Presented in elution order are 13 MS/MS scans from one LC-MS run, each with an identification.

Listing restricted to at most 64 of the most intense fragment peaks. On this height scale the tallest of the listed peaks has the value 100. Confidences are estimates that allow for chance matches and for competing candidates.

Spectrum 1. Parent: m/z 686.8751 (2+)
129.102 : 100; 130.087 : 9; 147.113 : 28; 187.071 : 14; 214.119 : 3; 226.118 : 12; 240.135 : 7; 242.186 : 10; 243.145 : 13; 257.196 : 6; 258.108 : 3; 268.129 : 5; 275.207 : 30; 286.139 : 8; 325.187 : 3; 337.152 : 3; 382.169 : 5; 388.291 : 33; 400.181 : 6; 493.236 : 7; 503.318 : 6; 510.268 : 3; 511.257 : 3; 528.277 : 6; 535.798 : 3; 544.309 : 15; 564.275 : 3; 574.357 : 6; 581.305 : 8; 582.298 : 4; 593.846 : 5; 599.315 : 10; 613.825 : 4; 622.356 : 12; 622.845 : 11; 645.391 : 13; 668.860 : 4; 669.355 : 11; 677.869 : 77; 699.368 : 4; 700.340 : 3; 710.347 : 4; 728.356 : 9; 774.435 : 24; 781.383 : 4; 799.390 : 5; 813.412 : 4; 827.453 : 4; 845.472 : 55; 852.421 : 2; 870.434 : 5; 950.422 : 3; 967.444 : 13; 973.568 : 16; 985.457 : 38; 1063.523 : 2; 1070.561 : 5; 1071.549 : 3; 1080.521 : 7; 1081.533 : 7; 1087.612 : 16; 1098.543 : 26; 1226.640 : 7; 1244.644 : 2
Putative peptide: EGVNKAEAADIKK, very high
Residues whose order the peaks leave open: none
Interpreted peaks: {"129.102": "y1-H2O", "677.869": "precursor-H2O(2+)", "845.472": "y8", "985.457": "b10", "388.291": "y3", "275.207": "y2", "147.113": "y1", "1098.543": "b11", "774.435": "y7", "1087.612": "y10", "973.568": "y9", "544.309": "y10(2+)", "187.071": "b2", "645.391": "y6", "243.145": "int(NK)", "967.444": "b10-H2O", "622.356": "y12(2+)", "599.315": "b6", "242.186": "int(IK)", "728.356": "b7", "130.087": "y1-NH3", "286.139": "b3", "581.305": "b6-H2O", "1226.640": "b12", "1081.533": "b11-H2O+i", "493.236": "b10(2+)", "1080.521": "b11-H2O", "503.318": "y4", "400.181": "b4", "528.277": "b5", "257.196": "y2-H2O", "574.357": "y5", "799.390": "b8", "593.846": "y11(2+)", "870.434": "b9", "382.169": "b4-H2O", "268.129": "b3-H2O", "710.347": "b7-H2O", "613.825": "b12(2+)", "781.383": "b8-H2O", "510.268": "b5-H2O", "214.119": "int(VN)", "511.257": "b5-NH3", "258.108": "int(AAD)", "535.798": "y10-NH3(2+)", "852.421": "b9-H2O"}

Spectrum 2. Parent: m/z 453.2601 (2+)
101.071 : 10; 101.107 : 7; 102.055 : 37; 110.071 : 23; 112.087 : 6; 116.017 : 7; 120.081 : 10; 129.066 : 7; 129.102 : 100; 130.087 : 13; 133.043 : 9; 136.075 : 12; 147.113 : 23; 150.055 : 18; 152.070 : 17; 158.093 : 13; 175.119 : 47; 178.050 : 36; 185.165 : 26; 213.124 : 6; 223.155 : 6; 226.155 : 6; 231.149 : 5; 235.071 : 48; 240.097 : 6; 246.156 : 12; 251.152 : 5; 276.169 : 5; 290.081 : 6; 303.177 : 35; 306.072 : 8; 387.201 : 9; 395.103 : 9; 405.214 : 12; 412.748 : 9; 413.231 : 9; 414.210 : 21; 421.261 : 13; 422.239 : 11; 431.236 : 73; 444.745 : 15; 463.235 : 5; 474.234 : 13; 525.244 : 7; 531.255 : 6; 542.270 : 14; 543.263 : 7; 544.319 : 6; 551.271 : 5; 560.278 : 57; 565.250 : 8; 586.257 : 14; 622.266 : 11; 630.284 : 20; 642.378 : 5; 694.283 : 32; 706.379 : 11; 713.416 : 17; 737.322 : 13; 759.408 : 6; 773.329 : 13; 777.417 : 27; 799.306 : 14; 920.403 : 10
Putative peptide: KAEM[Oxidation]LGIK, high
Residues whose order the peaks leave open: E3-I7
Interpreted peaks: {"129.102": "y1-H2O", "102.055": "immonium E", "777.417": "y7", "147.113": "y1", "713.416": "y7-CH4SO", "444.745": "precursor-NH3(2+)", "130.087": "y1-NH3", "421.261": "precursor-CH4SO(2+)", "706.379": "y6", "101.107": "a1", "759.408": "b7", "642.378": "y6-CH4SO"}

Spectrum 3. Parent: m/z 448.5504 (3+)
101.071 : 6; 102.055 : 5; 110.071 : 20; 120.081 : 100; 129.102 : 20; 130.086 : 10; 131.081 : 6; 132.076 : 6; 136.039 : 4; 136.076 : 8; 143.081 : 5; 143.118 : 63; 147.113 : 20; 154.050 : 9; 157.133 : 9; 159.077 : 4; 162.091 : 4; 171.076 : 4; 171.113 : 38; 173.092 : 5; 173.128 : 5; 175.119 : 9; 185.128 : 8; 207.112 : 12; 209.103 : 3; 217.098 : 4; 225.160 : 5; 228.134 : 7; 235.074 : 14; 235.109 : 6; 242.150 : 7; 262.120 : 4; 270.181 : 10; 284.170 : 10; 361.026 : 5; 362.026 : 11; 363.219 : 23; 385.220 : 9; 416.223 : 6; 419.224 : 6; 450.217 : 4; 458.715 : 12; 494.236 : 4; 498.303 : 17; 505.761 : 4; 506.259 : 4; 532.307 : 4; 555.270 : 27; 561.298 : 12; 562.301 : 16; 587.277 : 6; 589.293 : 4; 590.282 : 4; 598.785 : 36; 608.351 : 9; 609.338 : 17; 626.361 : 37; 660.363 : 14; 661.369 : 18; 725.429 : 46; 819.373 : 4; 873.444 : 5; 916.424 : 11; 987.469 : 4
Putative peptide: FSGYDRVEGGTR, high
Residues whose order the peaks leave open: G3-T11
Interpreted peaks: {"120.081": "immonium F", "598.785": "y11(2+)", "555.270": "y10(2+)", "207.112": "a2", "175.119": "y1", "385.220": "int(RVE)", "136.076": "immonium Y", "235.109": "b2", "102.055": "immonium E", "217.098": "b2-H2O", "590.282": "y11-NH3(2+)"}

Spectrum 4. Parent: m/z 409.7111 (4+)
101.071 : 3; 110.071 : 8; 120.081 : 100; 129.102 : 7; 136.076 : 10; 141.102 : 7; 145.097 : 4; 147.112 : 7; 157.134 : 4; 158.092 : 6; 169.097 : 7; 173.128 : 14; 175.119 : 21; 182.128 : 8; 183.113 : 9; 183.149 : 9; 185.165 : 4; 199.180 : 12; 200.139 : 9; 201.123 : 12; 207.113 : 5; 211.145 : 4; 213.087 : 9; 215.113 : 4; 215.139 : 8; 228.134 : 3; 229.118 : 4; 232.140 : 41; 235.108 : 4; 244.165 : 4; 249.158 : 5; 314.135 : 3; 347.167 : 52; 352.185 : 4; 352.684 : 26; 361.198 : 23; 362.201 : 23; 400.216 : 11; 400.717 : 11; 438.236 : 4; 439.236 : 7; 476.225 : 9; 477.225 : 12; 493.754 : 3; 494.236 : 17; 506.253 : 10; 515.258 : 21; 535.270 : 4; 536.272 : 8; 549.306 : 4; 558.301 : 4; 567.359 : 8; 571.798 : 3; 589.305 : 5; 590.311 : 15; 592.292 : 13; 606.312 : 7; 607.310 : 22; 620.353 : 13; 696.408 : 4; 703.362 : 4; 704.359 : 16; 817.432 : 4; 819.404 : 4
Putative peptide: ATGHIVHTPDLFDGR, high
Residues whose order the peaks leave open: A1-T8, P9-D10
Interpreted peaks: {"120.081": "immonium F", "347.167": "y3", "232.140": "y2", "607.310": "y5", "175.119": "y1", "515.258": "b10(2+)", "494.236": "y4", "201.123": "int(DL-CO)", "400.717": "b8-H2O(2+)+i", "400.216": "b8-H2O(2+)", "506.253": "b10-H2O(2+)", "213.087": "int(PD)", "476.225": "y4-H2O", "110.071": "immonium H", "158.092": "y1-NH3", "589.305": "y5-H2O", "817.432": "b8", "215.113": "y2-NH3", "145.097": "a2", "819.404": "y7", "229.118": "int(DL)", "571.798": "b11(2+)", "314.135": "int(TPD)"}

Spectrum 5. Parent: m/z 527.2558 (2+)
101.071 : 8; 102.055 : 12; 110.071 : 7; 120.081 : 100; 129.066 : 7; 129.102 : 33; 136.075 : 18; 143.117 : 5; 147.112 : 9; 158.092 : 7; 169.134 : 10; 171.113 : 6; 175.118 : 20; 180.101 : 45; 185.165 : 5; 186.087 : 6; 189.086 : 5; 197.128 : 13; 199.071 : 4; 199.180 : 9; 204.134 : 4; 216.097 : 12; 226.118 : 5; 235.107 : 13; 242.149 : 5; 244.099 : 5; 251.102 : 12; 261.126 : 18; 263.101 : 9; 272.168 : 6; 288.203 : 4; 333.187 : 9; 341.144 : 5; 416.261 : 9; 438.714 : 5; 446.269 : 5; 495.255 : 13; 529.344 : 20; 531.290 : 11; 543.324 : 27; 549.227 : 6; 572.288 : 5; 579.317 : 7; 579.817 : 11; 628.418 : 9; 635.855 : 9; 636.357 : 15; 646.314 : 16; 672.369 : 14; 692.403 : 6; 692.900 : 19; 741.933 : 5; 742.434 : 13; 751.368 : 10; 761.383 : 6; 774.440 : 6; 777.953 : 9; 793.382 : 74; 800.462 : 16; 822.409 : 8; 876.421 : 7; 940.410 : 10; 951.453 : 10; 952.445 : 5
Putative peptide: LM[Oxidation]FDELNR, very high
Residues whose order the peaks leave open: E5-N7
Interpreted peaks: {"120.081": "immonium F", "793.382": "y6", "175.118": "y1", "261.126": "b2", "646.314": "y5", "197.128": "b2-CH4SO", "495.255": "precursor-CH4SO(2+)", "102.055": "immonium E", "531.290": "y4", "940.410": "y7", "158.092": "y1-NH3", "876.421": "y7-CH4SO"}
Another precursor seems to contribute: FDTNAAVLIDNKKEPIGTR [z=4] - b2 263.101, y3 333.187, y4 446.269, y5 543.324, b5 549.227, y6 672.369, y7 800.462

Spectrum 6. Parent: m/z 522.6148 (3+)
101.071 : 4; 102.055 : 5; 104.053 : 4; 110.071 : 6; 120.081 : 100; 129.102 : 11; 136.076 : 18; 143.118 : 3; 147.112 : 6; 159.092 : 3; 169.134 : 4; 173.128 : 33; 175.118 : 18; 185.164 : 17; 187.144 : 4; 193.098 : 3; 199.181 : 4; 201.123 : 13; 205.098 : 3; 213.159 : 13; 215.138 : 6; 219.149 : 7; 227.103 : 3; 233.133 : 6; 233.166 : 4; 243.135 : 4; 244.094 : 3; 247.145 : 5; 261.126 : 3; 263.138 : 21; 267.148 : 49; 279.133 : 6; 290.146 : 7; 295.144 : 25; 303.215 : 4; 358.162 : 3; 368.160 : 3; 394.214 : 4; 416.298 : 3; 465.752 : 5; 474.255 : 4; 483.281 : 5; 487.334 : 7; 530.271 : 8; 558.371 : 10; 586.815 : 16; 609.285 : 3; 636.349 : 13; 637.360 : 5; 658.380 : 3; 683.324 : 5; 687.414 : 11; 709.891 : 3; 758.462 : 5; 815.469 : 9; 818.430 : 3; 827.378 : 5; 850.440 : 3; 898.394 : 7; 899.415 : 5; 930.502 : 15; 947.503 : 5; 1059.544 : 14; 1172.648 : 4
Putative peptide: FFVLEDQEAALKR, very high
Residues whose order the peaks leave open: none
Interpreted peaks: {"120.081": "immonium F", "267.148": "a2", "295.144": "b2", "175.118": "y1", "185.164": "int(VL-CO)", "586.815": "y10(2+)", "930.502": "y8", "1059.544": "y9", "213.159": "int(VL)", "687.414": "y6", "558.371": "y5", "815.469": "y7", "530.271": "y9(2+)", "487.334": "y4", "219.149": "int(FV-CO)", "215.138": "int(LE-CO)", "247.145": "int(FV)", "102.055": "immonium E", "465.752": "y8(2+)", "243.135": "int(LE)", "394.214": "b3", "303.215": "y2", "101.071": "immonium Q", "244.094": "int(DQ)", "709.891": "y12(2+)", "416.298": "y3", "358.162": "int(LED)"}

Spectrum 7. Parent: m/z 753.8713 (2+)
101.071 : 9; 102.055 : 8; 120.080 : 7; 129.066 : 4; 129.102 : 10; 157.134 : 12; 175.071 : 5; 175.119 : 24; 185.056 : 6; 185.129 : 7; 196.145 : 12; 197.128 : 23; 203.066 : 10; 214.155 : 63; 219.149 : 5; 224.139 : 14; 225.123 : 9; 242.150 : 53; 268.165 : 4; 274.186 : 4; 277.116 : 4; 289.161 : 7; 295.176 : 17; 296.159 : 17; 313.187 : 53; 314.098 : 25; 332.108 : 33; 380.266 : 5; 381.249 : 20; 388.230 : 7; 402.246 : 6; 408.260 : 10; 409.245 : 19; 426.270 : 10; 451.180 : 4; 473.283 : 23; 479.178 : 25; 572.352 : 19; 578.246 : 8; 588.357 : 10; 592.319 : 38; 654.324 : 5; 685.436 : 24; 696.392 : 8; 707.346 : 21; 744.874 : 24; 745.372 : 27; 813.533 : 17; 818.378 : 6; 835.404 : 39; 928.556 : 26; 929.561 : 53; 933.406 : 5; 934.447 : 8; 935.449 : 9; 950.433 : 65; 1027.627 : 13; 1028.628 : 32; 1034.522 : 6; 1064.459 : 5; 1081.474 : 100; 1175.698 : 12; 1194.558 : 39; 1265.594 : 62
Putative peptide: QLAIMDQDGFNVR, very high
Residues whose order the peaks leave open: Q1-L2, G9-F10
Interpreted peaks: {"1081.474": "y9", "950.433": "y8", "214.155": "a2", "1265.594": "y11", "242.150": "b2", "313.187": "b3", "835.404": "y7", "1194.558": "y10", "592.319": "y5", "175.119": "y1", "707.346": "y6", "409.245": "b4-NH3", "295.176": "b3-H2O", "296.159": "b3-NH3", "224.139": "b2-H2O", "157.134": "int(LA-CO)", "408.260": "b4-H2O", "426.270": "b4", "101.071": "a1", "225.123": "b2-NH3", "185.129": "int(LA)", "120.080": "immonium F", "388.230": "y3", "818.378": "y7-NH3", "654.324": "b6-H2O", "933.406": "y8-NH3", "274.186": "y2"}
Another precursor seems to contribute: DSEFVDKLVAINR [z=2] - b2 203.066, y2 289.161, b3 332.108, y3 402.246, y4 473.283, b4 479.178, y5 572.352, b5 578.246, y6 685.436, y7 813.533, y8 928.556, b8 934.447, y9 1027.627

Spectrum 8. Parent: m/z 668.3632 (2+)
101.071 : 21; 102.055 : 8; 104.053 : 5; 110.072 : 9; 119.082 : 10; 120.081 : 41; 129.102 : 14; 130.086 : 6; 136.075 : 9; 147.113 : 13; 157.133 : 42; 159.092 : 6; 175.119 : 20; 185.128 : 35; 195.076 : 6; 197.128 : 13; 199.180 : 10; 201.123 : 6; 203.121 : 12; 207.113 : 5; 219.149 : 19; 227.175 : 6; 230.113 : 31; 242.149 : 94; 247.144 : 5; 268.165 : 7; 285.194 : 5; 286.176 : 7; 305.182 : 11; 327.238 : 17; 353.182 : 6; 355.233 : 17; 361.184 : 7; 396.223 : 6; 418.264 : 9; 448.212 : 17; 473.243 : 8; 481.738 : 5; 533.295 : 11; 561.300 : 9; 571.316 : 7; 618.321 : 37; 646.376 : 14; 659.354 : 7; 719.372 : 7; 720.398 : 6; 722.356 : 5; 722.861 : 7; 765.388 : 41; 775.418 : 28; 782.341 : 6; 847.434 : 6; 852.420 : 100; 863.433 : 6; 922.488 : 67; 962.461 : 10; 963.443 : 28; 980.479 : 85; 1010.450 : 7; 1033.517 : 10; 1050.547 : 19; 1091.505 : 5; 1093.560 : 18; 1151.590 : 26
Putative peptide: ALTQFELDLSAK, very high
Residues whose order the peaks leave open: A1-L2, S10-A11
Interpreted peaks: {"922.488": "y8", "157.133": "a2", "120.081": "immonium F", "185.128": "b2", "775.418": "y7", "1151.590": "y10", "101.071": "immonium Q", "1050.547": "y9", "129.102": "y1-H2O", "646.376": "y6", "147.113": "y1", "533.295": "y5", "305.182": "y3", "1033.517": "y9-NH3", "561.300": "b5", "418.264": "y4", "102.055": "immonium E", "659.354": "precursor-H2O(2+)", "286.176": "b3", "268.165": "b3-H2O", "201.123": "y2-NH3", "396.223": "b4-H2O", "130.086": "y1-NH3"}

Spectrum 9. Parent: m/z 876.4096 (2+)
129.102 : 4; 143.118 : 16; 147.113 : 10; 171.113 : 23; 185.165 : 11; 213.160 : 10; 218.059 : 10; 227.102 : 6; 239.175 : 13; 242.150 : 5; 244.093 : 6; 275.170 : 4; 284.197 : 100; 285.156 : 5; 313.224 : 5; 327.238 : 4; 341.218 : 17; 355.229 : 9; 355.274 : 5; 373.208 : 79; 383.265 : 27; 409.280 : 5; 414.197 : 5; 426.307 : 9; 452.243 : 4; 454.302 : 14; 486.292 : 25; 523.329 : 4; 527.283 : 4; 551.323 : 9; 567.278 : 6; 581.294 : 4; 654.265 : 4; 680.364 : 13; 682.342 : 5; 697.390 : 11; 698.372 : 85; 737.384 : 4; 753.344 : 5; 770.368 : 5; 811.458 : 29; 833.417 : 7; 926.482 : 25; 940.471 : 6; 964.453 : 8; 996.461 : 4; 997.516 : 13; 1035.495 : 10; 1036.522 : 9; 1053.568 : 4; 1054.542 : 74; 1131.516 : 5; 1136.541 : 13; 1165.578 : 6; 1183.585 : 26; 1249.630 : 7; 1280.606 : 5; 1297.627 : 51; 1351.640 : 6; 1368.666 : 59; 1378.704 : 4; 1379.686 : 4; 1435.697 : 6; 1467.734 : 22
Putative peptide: GC[Carbamidomethyl]VGELTAMGSWEVAGK, high
Residues whose order the peaks leave open: G1-C2, G4-E5, G10-V14, A15-G16
Interpreted peaks: {"1136.541": "y11", "218.059": "b2", "147.113": "y1", "1035.495": "y10", "964.453": "y9", "833.417": "y8", "1249.630": "y12", "1435.697": "y14", "275.170": "y3", "129.102": "y1-H2O"}
Another precursor seems to contribute: GIIVANEGADLPDLPEK [z=2] - b2 171.113, b3 284.197, y3 373.208, b4 383.265, b5 454.302, y4 486.292, b7 697.390, y6 698.372, y7 811.458, y8 926.482, b10 940.471, y9 997.516, y10 1054.542, y11 1183.585, y12 1297.627, y13 1368.666, y14 1467.734

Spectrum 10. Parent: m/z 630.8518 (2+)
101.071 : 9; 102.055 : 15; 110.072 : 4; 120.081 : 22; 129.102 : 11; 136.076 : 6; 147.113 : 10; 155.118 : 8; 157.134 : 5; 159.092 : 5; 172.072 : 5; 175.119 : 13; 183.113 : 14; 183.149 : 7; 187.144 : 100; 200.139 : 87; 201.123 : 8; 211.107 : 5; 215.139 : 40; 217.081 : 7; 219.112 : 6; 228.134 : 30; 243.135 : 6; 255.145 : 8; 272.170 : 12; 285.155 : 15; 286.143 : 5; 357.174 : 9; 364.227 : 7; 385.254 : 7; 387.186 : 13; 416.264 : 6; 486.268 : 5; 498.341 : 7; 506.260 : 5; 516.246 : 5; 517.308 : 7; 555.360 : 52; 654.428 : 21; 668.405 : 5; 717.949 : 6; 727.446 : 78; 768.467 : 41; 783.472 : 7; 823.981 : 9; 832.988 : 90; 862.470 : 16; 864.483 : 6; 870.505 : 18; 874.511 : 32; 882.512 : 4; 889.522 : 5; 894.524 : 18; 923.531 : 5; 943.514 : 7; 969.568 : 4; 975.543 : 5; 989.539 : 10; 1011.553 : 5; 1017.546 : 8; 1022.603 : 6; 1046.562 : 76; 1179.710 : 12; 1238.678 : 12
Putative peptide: TLGDFPLTGAIR, very high
Residues whose order the peaks leave open: T1-L2, P6-L7, G9-I11
Interpreted peaks: {"187.144": "a2", "727.446": "y7", "1046.562": "y10", "215.139": "b2", "874.511": "y8", "120.081": "immonium F", "175.119": "y1", "387.186": "b4", "989.539": "y9", "364.227": "y7(2+)", "517.308": "y5", "416.264": "y4", "516.246": "b5-H2O", "486.268": "y9-H2O(2+)"}
Another precursor seems to contribute: NLETVRPIVSEVGLLPR [z=3] - b2 228.134, y2 272.170, b3 357.174, y3 385.254, y4 498.341, y5 555.360, y6 654.428, y7 783.472, y8 870.505, b8 923.531, y9 969.568, b9 1022.603, y11 1179.710, b11 1238.678

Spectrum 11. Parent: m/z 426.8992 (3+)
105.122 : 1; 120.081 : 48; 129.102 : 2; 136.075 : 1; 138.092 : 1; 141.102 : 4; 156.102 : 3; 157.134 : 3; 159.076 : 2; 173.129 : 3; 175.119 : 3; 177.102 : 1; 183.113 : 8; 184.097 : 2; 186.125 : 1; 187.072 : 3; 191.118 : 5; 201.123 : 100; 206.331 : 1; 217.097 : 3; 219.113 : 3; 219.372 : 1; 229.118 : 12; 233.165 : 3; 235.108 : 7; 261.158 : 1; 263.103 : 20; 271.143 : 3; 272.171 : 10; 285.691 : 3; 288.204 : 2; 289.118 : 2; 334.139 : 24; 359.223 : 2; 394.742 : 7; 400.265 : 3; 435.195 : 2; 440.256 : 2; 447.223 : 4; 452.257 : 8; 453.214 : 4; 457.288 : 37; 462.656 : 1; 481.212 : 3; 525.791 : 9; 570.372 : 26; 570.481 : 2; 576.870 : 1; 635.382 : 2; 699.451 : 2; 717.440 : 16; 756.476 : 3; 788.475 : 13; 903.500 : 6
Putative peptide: DLFDAFLGKPR, very high
Residues whose order the peaks leave open: D1-L2
Interpreted peaks: {"201.123": "a2", "120.081": "immonium F", "457.288": "y4", "570.372": "y5", "334.139": "int(FDA)", "263.103": "int(FD)", "717.440": "y6", "788.475": "y7", "229.118": "b2", "272.171": "y2", "525.791": "y9(2+)", "452.257": "y8(2+)", "394.742": "y7(2+)", "235.108": "int(FD-CO)", "903.500": "y8", "191.118": "int(AF-CO)", "447.223": "int(LFDA)", "233.165": "int(LF-CO)", "219.113": "int(AF)", "285.691": "y5(2+)", "175.119": "y1", "400.265": "y3", "187.072": "int(DA)", "159.076": "int(DA-CO)", "359.223": "y6(2+)", "440.256": "y4-NH3", "186.125": "int(GK)", "261.158": "int(LF)"}

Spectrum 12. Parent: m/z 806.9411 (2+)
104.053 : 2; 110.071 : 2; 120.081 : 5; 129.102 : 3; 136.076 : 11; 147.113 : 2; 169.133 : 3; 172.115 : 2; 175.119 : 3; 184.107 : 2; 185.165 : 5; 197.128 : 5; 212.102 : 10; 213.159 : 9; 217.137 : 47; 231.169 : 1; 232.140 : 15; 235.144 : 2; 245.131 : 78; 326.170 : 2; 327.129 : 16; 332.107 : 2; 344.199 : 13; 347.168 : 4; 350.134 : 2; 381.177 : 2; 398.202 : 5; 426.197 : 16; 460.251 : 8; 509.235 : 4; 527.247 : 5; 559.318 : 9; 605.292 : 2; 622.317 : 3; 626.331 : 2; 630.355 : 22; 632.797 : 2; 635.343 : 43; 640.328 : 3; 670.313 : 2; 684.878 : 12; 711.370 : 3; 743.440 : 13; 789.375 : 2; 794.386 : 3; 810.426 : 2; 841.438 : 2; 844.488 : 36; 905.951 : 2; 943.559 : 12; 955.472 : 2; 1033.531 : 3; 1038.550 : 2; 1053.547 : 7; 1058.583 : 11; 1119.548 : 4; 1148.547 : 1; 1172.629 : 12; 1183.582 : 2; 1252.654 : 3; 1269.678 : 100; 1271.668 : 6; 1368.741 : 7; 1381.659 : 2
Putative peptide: MIVPNDVTIAVIDGR, very high
Residues whose order the peaks leave open: M1-I2
Interpreted peaks: {"1269.678": "y12", "245.131": "b2", "217.137": "a2", "635.343": "y12(2+)", "844.488": "y8", "630.355": "y6", "426.197": "int(VPND)", "327.129": "int(PND)", "232.140": "y2", "743.440": "y7", "344.199": "b3", "943.559": "y9", "684.878": "y13(2+)", "1172.629": "y11", "1058.583": "y10", "212.102": "int(PN)", "559.318": "y5", "213.159": "int(IV)", "460.251": "y4", "1368.741": "y13", "527.247": "int(PNDVT)", "185.165": "int(IV-CO)", "197.128": "int(VP)", "347.168": "y3", "1252.654": "y12-NH3", "169.133": "int(VP-CO)", "640.328": "int(PNDVTI)", "175.119": "y1", "626.331": "y12-H2O(2+)", "184.107": "int(PN-CO)", "104.053": "immonium M"}

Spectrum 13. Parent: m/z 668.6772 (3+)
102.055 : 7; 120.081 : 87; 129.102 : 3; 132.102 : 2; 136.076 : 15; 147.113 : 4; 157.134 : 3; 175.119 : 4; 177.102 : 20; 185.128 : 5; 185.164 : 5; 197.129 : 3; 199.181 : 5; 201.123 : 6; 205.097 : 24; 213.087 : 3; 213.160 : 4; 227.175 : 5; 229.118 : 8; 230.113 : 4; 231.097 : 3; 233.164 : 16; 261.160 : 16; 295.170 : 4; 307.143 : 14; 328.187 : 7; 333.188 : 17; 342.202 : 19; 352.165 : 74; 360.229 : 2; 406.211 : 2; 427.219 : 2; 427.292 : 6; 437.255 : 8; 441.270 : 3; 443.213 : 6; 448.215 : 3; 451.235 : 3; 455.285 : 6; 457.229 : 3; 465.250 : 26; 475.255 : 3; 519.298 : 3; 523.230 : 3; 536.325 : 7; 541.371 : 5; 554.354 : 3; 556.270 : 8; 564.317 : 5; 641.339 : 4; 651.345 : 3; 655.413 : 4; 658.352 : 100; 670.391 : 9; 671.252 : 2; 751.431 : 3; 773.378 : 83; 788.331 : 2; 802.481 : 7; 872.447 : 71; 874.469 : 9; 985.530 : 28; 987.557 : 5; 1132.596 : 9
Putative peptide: ETEEEAVTELAFNPALLK, high
Residues whose order the peaks leave open: E1-T2, E3-V7, T8-A11, P14-L17
Interpreted peaks: {"120.081": "immonium F", "102.055": "a1", "802.481": "y7", "427.292": "y4-NH3", "541.371": "y5", "147.113": "y1", "655.413": "y6", "129.102": "y1-H2O", "213.087": "b2-H2O", "231.097": "b2", "788.331": "b7", "671.252": "b6-H2O"}
Another precursor seems to contribute: GFFLVDPLDGTR [z=2] - y1 175.119, b2 205.097, y3 333.188, b3 352.165, y4 448.215, b4 465.250, b5 564.317, y6 658.352, y7 773.378, y8 872.447, y9 985.530, y10 1132.596

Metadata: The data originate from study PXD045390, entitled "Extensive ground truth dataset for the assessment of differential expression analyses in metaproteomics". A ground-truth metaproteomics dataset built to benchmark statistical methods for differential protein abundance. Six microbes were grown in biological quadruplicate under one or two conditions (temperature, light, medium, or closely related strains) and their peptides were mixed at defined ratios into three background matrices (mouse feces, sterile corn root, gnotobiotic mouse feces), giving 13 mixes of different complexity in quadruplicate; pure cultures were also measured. Cleaved with trypsin. Precursors were fragmented using HCD; instrument: Orbitrap Exploris 480.